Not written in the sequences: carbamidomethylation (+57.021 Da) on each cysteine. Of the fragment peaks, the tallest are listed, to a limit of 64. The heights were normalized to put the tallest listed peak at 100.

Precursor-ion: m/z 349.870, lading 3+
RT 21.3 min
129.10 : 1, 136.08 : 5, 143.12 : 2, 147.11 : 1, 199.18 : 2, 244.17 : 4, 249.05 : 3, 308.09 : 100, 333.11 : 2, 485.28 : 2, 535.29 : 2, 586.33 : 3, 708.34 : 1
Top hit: IILGTHHEK (prob. 90%)
Elemental formula: C47H78N14O13 | Matched intensity: 4% | Bonds covered: 2 of 8 | Residues the ladder does not order: G4-E8
Marked peaks: 129.10: y1-H2O, 147.11: y1, 199.18: a2, 708.34: y6

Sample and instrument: Species in the dataset: Homo sapiens and Mus musculus. The protease used was trypsin. Data were collected with HCD fragmentation on Q Exactive.